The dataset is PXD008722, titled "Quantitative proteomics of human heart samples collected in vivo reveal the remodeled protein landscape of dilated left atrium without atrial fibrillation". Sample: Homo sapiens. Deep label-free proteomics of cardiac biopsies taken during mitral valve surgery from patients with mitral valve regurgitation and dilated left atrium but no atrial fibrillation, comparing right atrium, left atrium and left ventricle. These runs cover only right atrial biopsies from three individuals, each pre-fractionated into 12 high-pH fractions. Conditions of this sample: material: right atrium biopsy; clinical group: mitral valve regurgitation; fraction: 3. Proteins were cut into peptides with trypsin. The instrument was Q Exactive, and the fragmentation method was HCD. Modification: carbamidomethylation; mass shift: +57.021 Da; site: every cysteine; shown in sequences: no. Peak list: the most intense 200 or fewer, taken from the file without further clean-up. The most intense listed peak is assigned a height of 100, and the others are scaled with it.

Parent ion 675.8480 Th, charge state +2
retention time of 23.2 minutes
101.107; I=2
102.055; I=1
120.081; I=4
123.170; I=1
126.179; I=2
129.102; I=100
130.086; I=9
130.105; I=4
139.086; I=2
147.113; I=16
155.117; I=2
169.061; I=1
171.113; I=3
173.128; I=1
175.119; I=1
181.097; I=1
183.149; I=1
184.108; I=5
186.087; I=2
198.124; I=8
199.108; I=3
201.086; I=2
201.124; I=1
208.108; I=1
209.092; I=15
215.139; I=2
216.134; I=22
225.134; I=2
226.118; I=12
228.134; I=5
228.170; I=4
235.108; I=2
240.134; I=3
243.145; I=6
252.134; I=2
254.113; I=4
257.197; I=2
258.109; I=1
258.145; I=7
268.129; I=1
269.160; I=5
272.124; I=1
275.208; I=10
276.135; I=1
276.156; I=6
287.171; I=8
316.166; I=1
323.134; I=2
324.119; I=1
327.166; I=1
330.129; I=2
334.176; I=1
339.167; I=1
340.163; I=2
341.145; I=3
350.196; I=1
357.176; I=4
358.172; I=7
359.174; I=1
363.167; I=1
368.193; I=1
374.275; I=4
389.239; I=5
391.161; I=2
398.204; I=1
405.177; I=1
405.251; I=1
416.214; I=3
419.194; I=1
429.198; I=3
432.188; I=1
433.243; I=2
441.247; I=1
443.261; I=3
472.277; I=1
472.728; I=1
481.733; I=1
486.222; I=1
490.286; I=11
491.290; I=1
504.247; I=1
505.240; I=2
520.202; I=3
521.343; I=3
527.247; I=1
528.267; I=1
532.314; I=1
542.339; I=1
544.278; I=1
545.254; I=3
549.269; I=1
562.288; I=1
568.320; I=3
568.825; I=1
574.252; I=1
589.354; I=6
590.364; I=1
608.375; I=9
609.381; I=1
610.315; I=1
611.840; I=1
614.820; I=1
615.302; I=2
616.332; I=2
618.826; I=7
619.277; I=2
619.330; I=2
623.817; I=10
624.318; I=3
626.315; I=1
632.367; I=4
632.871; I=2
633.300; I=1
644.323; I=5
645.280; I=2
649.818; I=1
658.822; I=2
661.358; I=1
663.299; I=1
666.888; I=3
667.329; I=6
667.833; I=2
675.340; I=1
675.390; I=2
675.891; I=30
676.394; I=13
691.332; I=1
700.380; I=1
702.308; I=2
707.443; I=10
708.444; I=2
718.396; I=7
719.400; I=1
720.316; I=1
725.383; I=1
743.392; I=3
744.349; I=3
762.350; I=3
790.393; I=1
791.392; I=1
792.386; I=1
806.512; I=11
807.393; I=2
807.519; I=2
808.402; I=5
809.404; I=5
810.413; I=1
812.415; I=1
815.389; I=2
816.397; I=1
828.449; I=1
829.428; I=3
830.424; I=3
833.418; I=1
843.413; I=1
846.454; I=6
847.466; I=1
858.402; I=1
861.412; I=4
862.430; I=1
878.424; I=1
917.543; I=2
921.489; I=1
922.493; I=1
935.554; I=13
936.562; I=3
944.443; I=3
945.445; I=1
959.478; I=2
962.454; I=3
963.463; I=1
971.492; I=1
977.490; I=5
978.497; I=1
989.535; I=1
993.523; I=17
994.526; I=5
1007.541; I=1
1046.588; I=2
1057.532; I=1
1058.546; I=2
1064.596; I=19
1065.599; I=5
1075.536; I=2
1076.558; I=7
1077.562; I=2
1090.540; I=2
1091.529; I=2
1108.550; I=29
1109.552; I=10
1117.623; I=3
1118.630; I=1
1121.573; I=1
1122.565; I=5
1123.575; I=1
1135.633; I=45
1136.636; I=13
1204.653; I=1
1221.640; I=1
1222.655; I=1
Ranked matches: {"NKDFQEVTLEK": "almost certain"}
PTMs: none | Elemental formula: C59H95N15O21 | Calculated mass: 1349.6827 Da | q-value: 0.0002 | Neutral mass: 1349.681 Da | Stretches of unproven order: none
Peak labels:
m/z 147.113: y(1) +K
m/z 276.156: y(2) +E
m/z 389.239: y(3) +L
m/z 490.286: y(4) +T
m/z 589.354: y(5) +V
m/z 718.396: y(6) +E
m/z 846.454: y(7) +Q
m/z 993.523: y(8) +F
m/z 1108.550: y(9) +D
m/z 618.826: y(10)++ +K
m/z 243.145: b(2) +NK
m/z 358.172: b(3) +D
m/z 505.240: b(4) +F
m/z 633.300: b(5) +Q
m/z 861.412: b(7) +EV
m/z 962.454: b(8) +T
m/z 481.733: b(8)++
m/z 1075.536: b(9) +L
m/z 129.102: y(1)-H2O
m/z 130.086: y(1)-NH3
m/z 258.145: y(2)-H2O
m/z 472.277: y(4)-H2O
m/z 700.380: y(6)-H2O
m/z 828.449: y(7)-H2O
m/z 829.428: y(7)-NH3
m/z 1090.540: y(9)-H2O
m/z 1091.529: y(9)-NH3
m/z 610.315: y(10)-NH3++
m/z 225.134: b(2)-H2O
m/z 226.118: b(2)-NH3
m/z 340.163: b(3)-H2O
m/z 341.145: b(3)-NH3
m/z 944.443: b(8)-H2O
m/z 472.728: b(8)-H2O++
m/z 1057.532: b(9)-H2O
m/z 833.418: a(7)
m/z 667.329: precursor-NH3++
m/z 339.167: QEV-H2O internal
m/z 357.176: QEV internal
m/z 391.161: DFQ internal
m/z 405.177: FQE internal
m/z 504.247: FQEV internal
m/z 520.202: DFQE internal
m/z 101.107: immonium K
m/z 102.055: immonium E
m/z 120.081: immonium F
m/z 130.105: y(1)-H2O isotope
m/z 359.174: b(3) isotope
m/z 491.290: y(4) isotope
m/z 619.330: y(10)++ isotope
m/z 667.833: precursor-NH3++ isotope
m/z 719.400: y(6) isotope
m/z 945.445: b(8)-H2O isotope
m/z 963.463: b(8) isotope
m/z 994.526: y(8) isotope
m/z 1109.552: y(9) isotope
Apparently also in the isolation window: SKAEEVVSFVKK/2 at m/z 675.88, with b(2) 216.134, y(2) 275.208, b(3) 287.171, y(3) 374.275, b(4) 416.214, y(4) 521.343, b(5) 545.254, y(5) 608.375, b(6) 644.323, y(6) 707.443, b(7) 743.392, y(7) 806.512, b(8) 830.424, y(8) 935.554, b(9) 977.490, y(9) 1064.596, b(10) 1076.558, y(10) 1135.633, b(11) 1204.653